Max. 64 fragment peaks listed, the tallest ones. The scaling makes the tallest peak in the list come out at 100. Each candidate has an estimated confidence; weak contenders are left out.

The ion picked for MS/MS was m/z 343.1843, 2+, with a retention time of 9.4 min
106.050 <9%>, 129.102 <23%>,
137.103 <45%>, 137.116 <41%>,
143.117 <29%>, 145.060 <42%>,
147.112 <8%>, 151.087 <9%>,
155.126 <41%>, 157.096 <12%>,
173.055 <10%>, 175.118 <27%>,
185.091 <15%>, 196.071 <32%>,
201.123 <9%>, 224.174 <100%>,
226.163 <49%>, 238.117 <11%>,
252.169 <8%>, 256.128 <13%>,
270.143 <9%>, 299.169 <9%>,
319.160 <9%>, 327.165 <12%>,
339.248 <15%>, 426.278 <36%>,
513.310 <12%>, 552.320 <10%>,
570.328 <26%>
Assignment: DGSLSAK(+8) [95%]
PTMs: a heavy SILAC label on K7; Monoisotopic mass: 684.3534 Da; Share of listed intensity explained: 40%; Cleavages seen: 5 of 6; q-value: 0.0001
Assignments: 155.126 = y1 | 226.163 = y2 | 426.278 = y4 | 513.310 = y5 | 570.328 = y6 | 173.055 = b2 | 137.116 = y1-H2O | 552.320 = y6-H2O | 145.060 = a2

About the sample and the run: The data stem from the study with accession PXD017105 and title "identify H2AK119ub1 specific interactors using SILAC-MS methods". Taxonomy: Homo sapiens. Sample details: strain: HEK293T; material: nuclear extract pull-down; extract: mononucleosome pull-down, in-gel digest; bait: H2AK119ub1 mononucleosome and unmodified H2A mononucleosome mixed. The sample was digested using trypsin. MS2 spectra: HCD, acquired on Q Exactive.